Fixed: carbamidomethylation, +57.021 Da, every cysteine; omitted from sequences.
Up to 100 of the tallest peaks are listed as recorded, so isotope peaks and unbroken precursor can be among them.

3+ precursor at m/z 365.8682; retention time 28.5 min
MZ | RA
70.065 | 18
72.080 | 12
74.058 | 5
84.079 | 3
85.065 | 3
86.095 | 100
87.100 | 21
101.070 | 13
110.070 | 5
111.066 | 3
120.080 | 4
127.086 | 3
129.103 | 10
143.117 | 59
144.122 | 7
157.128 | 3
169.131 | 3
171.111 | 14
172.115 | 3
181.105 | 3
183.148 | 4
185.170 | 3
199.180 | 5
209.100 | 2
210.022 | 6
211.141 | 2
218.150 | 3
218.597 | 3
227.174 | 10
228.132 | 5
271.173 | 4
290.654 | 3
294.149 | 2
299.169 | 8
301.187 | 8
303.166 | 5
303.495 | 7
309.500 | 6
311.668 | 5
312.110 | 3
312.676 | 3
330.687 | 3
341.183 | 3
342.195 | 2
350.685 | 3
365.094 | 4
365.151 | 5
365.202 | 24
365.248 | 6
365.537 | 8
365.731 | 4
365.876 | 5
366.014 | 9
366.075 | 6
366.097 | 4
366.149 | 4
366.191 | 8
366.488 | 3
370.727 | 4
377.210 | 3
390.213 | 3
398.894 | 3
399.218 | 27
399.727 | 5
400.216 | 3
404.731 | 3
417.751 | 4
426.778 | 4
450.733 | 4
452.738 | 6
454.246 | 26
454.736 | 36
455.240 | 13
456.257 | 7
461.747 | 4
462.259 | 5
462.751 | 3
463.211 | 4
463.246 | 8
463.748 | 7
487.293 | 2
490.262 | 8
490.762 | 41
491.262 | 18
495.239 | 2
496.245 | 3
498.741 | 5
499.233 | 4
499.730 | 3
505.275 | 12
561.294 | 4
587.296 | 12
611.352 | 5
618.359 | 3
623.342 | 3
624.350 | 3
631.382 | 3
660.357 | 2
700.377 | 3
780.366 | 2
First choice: GLQPLMTHAK (very likely)
Modifications: none
Precursor error: -7.2 ppm
Explained intensity: 52%
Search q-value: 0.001
Measured neutral mass: 1094.583 Da
Order not fixed by the main ion series: G1-L2, T7-H8, A9-K10
Marked peaks:
70.07  P immonium
84.08  K-NH3 immonium
86.10  L/I immonium
87.10  L/I immonium M+1
101.07  Q immonium
110.07  H immonium
129.10  y1-H2O
143.12  a2
144.12  a2 M+1
171.11  b2
172.12  b2 M+1
181.11  internal HA-CO
183.15  internal PL-CO
209.10  internal HA
211.14  internal PL
218.15  y2
271.17  a3
294.15  y5²⁺
299.17  b3
390.21  y7-H2O²⁺
399.22  y7²⁺
454.25  y8-H2O²⁺
454.74  y8-NH3²⁺
455.24  y8-NH3²⁺ M+1
456.26  y4
463.25  y8²⁺
463.75  y8²⁺ M+1
587.30  y5
700.38  y6

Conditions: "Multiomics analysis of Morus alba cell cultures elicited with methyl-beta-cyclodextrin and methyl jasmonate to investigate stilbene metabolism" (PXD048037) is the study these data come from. Taxon: Morus alba. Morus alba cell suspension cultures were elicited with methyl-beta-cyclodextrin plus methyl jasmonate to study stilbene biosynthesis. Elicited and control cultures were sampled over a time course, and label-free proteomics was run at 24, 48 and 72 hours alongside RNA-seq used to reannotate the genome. The sample: material: suspension culture cells; extract: total protein, phenol extraction, tryptic digest. The sample was digested using trypsin. How were the spectra acquired? On 6550 iFunnel Q-TOF LC/MS, using CID.